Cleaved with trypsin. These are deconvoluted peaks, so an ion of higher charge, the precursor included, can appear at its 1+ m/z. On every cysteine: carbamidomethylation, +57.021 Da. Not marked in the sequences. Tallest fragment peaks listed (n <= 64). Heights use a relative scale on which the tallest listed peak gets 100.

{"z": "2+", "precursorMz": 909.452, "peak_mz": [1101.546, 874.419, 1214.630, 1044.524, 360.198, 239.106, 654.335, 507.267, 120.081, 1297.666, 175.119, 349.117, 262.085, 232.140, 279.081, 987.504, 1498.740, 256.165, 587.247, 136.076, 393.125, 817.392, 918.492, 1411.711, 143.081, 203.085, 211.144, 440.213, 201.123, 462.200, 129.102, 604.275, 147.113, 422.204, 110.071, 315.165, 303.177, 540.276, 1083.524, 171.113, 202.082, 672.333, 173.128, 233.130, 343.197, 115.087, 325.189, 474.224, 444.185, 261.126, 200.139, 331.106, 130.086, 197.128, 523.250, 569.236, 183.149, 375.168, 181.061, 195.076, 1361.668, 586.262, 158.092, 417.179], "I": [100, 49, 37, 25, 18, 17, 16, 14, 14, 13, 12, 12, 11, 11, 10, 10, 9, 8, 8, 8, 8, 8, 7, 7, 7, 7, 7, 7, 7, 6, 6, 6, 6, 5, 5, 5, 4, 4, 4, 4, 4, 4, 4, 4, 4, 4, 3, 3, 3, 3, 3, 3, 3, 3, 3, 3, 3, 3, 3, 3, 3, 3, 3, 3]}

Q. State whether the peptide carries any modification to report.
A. Yes, the peptide bears oxidation on M6.

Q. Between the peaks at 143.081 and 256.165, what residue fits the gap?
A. A difference of 113.084 is observed; it matches leucine or isoleucine (L/I), residue mass 113.084.

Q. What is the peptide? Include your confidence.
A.
  AALSNM(ox)IGGIGYFFGAGR, probability 99%

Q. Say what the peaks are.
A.
115.087: a2
120.081: immonium F
136.076: immonium Y
143.081: b2
158.092: y1-NH3
171.113: int IG
173.128: int LS-CO
175.119: y1
201.123: int LS
202.082: int SN
232.140: y2
233.130: int M(ox)I-CO
256.165: b3
261.126: int M(ox)I
262.085: int NM(ox)
303.177: y3
315.165: int LSN
325.189: b4-H2O
331.106: int SNM(ox)-H2O
343.197: b4
349.117: int SNM(ox)
360.198: y4
375.168: int NM(ox)I
440.213: b5-NH3
462.200: int LSNM(ox)
507.267: y5
540.276: b6-CH4SO
586.262: b6-H2O
587.247: b6-NH3
604.275: b6
654.335: y6
817.392: y7
874.419: y8
987.504: y9
1044.524: y10
1101.546: y11
1214.630: y12
1297.666: y13-CH4SO
1361.668: y13
1411.711: y14-CH4SO
1498.740: y15-CH4SO

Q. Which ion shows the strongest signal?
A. Assignment for m/z 1101.546: y11, i.e. the last 11 residues (GGIGYFFGAGR), charge 1+.